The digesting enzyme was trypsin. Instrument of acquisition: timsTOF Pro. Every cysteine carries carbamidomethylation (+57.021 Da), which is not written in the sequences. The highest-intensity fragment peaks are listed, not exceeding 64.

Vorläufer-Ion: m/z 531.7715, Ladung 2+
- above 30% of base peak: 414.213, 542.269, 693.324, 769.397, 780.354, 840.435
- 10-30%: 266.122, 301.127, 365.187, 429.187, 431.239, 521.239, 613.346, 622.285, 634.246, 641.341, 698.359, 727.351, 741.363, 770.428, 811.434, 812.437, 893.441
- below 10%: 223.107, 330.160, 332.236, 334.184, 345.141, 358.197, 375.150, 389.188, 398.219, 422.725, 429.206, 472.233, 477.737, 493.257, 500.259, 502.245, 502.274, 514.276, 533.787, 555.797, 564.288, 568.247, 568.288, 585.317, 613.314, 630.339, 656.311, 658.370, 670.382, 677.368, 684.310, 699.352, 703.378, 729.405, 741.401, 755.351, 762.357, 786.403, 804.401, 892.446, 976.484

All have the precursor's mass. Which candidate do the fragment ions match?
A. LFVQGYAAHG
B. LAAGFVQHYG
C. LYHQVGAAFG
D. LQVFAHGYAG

The peptide is LYHQVGAAFG (C).

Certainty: 99%
Ion assignments: y(2) +FG (223.11), y(4) +AA (365.19), b(3) +LYH (414.21), b(4) +Q (542.27), b(5) +V (641.34), b(6) +G (698.36), b(7) +A (769.40), b(8) +A (840.44), a(4) (514.28), a(5) (613.35), a(7) (741.40), a(8) (812.44), YHQ internal (429.19)